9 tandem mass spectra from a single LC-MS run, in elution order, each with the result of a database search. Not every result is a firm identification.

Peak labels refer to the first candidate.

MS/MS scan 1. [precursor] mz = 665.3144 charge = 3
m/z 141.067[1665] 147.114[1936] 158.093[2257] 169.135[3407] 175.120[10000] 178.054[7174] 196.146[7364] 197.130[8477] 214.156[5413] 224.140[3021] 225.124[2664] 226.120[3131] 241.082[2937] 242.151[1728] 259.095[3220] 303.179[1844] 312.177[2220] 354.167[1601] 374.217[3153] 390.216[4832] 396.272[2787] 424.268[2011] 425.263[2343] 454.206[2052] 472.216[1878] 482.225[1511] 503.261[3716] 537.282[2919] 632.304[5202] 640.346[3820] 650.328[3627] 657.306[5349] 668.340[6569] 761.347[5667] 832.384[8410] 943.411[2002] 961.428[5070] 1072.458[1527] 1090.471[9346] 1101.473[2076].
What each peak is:
  175.120 y1 +R
  312.177 y2 +H
  425.263 y3 +L
  1101.473 y9
  472.216 b4
  668.340 b6 +PV
  158.093 y1-17
  537.282 y4-17
  454.206 b4-18
  650.328 b6-18
  640.346 a6
  424.268 ARPV internal
Peptide candidates:
* EDARPVPQGS(fo)C(cam)QSELHR | 0.20
* EDARPVPQGSC(cam)QS(fo)ELHR | 0.20

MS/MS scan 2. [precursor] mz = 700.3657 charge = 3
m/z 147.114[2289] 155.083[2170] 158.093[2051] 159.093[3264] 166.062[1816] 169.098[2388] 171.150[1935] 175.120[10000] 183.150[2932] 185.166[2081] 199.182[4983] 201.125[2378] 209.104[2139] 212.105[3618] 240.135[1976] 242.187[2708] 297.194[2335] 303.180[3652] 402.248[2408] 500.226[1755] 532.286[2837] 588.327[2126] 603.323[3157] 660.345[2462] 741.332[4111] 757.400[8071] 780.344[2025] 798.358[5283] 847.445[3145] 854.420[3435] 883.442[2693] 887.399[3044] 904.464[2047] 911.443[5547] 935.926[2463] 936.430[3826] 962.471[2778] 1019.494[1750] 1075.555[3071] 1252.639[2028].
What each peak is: no assignments
Peptide candidates: unknown

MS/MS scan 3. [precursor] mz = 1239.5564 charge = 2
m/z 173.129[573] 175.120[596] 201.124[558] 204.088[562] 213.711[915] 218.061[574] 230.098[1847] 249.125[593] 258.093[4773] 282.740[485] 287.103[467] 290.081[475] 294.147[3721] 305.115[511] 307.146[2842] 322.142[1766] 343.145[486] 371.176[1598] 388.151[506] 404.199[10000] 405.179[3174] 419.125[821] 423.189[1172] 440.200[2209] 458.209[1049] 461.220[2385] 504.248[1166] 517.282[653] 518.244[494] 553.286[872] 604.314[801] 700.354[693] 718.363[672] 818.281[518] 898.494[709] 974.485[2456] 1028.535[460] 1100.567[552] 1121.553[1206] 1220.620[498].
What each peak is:
  307.146 y2 +C(cam)K
  404.199 y3 +P
  517.282 y4 +I
  604.314 y5 +S
  974.485 y8 +PC(cam)L
  1121.553 y9 +F
  1220.620 y10 +V
  322.142 b2 +(cam)-TY
  423.189 b3 +T
  405.179 b3-18
  504.248 b4-18
  294.147 a2
  173.129 TV-28 internal
  201.124 TV internal
  218.061 GC(cam) internal
  230.098 PC(cam)-28 internal
  258.093 PC(cam) internal
  290.081 C(cam)E internal
  371.176 PC(cam)L internal
  419.125 C(cam)EE internal
  458.209 PC(cam)LS internal
  518.244 FPC(cam)L internal
Peptide candidates:
* (cam)-TYTVGC(cam)EEC(cam)TVFPC(cam)LSIPC(cam)K | 0.35

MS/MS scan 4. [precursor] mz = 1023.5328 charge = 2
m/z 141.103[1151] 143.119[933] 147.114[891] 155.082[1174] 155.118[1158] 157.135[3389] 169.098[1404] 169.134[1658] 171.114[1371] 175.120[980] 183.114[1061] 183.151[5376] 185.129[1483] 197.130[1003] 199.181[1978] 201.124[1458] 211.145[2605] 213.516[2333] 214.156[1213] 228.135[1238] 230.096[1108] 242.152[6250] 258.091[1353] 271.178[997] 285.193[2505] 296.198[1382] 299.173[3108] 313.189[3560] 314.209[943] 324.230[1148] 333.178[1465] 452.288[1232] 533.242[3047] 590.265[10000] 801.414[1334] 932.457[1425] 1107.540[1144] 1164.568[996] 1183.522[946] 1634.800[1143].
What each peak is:
  147.114 y1 +K
  333.178 y2 +E(cam)
  590.265 y4 +PC(cam)
  1183.522 y9
  1634.800 y13
  185.129 b2 +AI
  242.152 b3 +G
  313.189 b4 +A
  157.135 a2
  214.156 a3
  285.193 a4
  228.135 GAV internal
  299.173 IQG internal
  324.230 PLI internal
  452.288 PLIQ internal
Peptide candidates:
* AIGAVPLIQGEYMIPC(cam)E(cam)K | 0.40

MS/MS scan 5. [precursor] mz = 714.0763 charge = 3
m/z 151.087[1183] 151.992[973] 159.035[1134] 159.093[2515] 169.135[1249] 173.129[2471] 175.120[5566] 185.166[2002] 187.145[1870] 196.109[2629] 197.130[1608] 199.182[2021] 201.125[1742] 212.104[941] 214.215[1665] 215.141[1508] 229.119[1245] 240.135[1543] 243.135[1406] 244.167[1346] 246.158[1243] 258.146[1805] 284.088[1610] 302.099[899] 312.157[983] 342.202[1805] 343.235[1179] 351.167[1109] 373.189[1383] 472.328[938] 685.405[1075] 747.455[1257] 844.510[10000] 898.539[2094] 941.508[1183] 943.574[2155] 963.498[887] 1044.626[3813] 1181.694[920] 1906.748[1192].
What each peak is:
  175.120 y1 +R
  246.158 y2 +A
  472.328 y4 +LL
  747.455 y6 +FQ
  844.510 y7 +P
  943.574 y8 +V
  1044.626 y9 +T
  1181.694 y10 +H
  258.146 b2 +(fo)-KT
  240.135 b2-18
  941.508 b8-18
  343.235 a3
  169.135 VP-28 internal
  173.129 TV-28 internal
  187.145 TL-28 internal
  197.130 VP internal
  201.125 TV internal
  215.141 TL internal
  243.135 LE internal
  373.189 PFQ internal
Peptide candidates:
* (fo)-KTLQALEFHTVPFQLLAR | 0.75
* K(fo)TLQALEFHTVPFQLLAR | 0.10

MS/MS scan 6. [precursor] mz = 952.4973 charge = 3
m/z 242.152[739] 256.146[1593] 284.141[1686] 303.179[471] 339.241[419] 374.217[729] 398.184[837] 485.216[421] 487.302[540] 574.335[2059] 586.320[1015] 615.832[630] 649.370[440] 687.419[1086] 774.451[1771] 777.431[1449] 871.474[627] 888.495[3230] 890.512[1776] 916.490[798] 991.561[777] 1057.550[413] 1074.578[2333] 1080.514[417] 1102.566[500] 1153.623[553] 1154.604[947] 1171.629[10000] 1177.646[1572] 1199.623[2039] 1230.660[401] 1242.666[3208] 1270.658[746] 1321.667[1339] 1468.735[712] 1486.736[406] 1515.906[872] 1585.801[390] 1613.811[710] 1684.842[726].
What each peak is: no assignments
Peptide candidates: unassigned

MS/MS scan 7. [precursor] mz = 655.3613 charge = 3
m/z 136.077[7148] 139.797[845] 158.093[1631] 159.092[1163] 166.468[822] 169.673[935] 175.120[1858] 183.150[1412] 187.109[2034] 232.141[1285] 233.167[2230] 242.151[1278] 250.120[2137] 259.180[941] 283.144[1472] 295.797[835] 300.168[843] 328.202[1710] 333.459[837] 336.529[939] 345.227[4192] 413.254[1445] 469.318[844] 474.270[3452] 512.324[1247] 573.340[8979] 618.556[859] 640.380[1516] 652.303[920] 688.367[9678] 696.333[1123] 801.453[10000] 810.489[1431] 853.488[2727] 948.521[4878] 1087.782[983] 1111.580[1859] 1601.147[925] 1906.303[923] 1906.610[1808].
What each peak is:
  175.120 y1 +R
  232.141 y2 +G
  345.227 y3 +L
  474.270 y4 +E
  573.340 y5 +V
  688.367 y6 +D
  801.453 y7 +L
  948.521 y8 +F
  1111.580 y9 +Y
  300.168 b2 +(carb)-KQ
  413.254 b3 +I
  512.324 b4 +V
  640.380 b6 +AG
  853.488 b8 +VN
  158.093 y1-17
  328.202 y3-17
  283.144 b2-17
  242.151 QI internal
  136.077 imm Y
Peptide candidates:
* (carb)-KQIVAGVNYFLDVELGR | 0.90
Molecular formula: C89H142N24O26

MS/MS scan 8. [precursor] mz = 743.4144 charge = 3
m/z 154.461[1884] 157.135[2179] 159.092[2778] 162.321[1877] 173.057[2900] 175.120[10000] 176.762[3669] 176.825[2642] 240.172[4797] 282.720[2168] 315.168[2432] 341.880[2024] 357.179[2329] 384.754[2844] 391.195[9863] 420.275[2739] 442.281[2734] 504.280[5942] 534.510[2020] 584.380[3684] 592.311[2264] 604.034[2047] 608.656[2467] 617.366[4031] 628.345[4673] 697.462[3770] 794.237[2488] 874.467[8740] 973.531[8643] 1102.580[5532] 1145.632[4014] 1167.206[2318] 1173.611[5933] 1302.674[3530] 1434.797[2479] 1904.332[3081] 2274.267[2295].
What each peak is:
  175.120 y1 +R
  391.195 y3 +SE
  504.280 y4 +L
  617.366 y5 +L
  874.467 y7 +EQ
  973.531 y8 +V
  1102.580 y9 +E
  1173.611 y10 +A
  1302.674 y11 +E
  584.380 b5
  697.462 b6 +L
  384.754 b7^2 +A
  420.275 b8^2 +A
  628.345 b12^2
  357.179 VEQ internal
Peptide candidates:
* (carb)-KIVSLLAASEAEVEQLLSER | 0.90
Molecular formula: C96H166N26O34

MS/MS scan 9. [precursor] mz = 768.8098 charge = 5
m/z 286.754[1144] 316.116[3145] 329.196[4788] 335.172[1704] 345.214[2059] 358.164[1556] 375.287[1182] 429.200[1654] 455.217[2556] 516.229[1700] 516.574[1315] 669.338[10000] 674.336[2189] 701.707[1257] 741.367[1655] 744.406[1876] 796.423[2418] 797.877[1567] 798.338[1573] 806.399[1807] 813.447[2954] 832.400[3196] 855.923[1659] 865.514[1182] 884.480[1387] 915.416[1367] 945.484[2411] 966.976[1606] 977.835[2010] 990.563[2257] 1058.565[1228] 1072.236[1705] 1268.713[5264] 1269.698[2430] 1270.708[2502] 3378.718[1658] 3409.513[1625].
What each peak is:
  329.196 y3 +GPR
  669.338 y6 +PQD
  335.172 y6^2
  832.400 y7 +Y
  945.484 y8 +L
  1058.565 y9 +L
  1268.713 y11 +PL
  813.447 b7
  796.423 b7-17
  741.367 b13-18^2
  855.923 b15-17^2
  358.164 ELD internal
  455.217 PELD internal
  674.336 PFMANI internal
Peptide candidates:
* QLESNKIPELDMTEVVAPFMANIPLLLYPQDGPR as its M+1 isotope | 0.55

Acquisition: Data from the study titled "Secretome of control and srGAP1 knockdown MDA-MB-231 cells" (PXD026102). The sample was taken from Homo sapiens. Experimental condition: strain: MDA-MB-231; material: conditioned medium (secretome); health: breast cancer; time: 48 h conditioning. Digest: trypsin. Acquisition instrument: Q Exactive HF.